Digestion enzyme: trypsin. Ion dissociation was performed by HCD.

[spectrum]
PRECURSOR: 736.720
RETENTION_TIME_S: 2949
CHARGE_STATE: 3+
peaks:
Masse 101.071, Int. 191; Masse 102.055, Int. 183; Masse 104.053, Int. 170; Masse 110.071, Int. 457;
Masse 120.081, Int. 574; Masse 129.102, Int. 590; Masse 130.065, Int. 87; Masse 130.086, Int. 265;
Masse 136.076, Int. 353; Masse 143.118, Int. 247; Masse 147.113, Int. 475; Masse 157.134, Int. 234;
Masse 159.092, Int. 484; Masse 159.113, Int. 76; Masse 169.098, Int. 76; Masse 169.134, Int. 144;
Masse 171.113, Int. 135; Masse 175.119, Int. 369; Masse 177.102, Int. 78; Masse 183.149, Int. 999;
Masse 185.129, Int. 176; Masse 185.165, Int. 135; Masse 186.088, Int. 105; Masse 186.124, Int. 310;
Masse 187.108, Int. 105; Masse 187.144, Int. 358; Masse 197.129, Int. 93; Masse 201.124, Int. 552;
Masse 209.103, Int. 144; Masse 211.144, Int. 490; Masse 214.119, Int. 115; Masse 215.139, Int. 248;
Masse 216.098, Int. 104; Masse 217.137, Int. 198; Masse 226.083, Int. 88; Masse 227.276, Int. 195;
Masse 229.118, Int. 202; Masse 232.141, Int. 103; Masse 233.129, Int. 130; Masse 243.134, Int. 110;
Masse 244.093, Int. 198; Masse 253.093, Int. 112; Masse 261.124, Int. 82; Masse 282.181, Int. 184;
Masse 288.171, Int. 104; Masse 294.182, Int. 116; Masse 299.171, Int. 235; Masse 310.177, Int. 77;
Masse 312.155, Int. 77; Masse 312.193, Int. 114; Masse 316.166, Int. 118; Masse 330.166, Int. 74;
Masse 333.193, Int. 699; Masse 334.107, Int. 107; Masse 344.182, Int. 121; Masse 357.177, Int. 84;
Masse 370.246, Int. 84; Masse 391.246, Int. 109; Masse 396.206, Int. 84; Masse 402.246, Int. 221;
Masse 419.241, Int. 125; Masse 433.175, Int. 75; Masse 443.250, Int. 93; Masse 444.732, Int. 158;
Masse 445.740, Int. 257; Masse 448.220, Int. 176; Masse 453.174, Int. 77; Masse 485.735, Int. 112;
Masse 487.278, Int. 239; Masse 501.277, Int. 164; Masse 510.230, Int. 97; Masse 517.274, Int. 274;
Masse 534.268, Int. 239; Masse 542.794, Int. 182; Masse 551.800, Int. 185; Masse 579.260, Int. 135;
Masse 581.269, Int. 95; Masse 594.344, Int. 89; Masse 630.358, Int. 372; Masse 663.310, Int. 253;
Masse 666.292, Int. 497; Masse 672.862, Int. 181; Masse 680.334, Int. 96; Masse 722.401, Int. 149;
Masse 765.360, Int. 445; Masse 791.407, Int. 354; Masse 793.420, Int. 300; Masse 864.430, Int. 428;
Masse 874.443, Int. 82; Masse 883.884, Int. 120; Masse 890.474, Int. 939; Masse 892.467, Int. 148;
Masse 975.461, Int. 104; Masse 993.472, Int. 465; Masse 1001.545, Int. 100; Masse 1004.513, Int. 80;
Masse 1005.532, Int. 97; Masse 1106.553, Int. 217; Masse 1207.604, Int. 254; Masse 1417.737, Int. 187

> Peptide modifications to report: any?
None.

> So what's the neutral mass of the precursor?
2207.138 Da, which is the difference m/z − 1.00728 multiplied by 3.

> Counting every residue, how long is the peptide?
19 residues.

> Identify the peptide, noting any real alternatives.
PLAHDEKPITIEVVSMDWK
Estimated confidence: 99%

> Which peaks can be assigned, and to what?
y1 at 147.11, y2 at 333.19, y3 at 448.22, y4 at 579.26, y5 at 666.29, y6 at 765.36, y7 at 864.43, y8 at 993.47, y9 at 1106.55, y10 at 1207.60, y12 at 1417.74, b2 at 211.14, b3 at 282.18, b4 at 419.24, b5 at 534.27, b6 at 663.31, b7 at 791.41, b7 2+ at 396.21, b8 2+ at 444.73, b9 at 1001.55, b9 2+ at 501.28, b10 2+ at 551.80, b12 2+ at 672.86, b13 2+ at 722.40, y1-H2O at 129.10, y1-NH3 at 130.09, y2-NH3 at 316.17, y3-NH3 2+ at 216.10, y8-H2O at 975.46, b10-H2O 2+ at 542.79, a2 at 183.15, a4 at 391.25, internal LA-CO at 157.13, internal VS-CO at 159.11, internal VS-H2O at 169.10, internal LA at 185.13, internal VS at 187.11, internal IT-CO at 187.14, internal IT-H2O at 197.13, internal EV-CO at 201.12, internal AH at 209.10, internal IT at 215.14, internal EV at 229.12, internal IE at 243.13, internal HD at 253.09, internal PIT-H2O at 294.18, internal PIT at 312.19, internal SMD at 334.11, internal TIE at 344.18, internal VSMD at 433.18, internal TIEV at 443.25, internal AHDE at 453.17, internal HDEK at 510.23, imm(E) at 102.06, imm(M) at 104.05, imm(H) at 110.07, imm(W) at 159.09

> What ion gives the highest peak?
For m/z 183.149, the assignment is a2: the first 2 residues (PL), charge 1+, minus CO.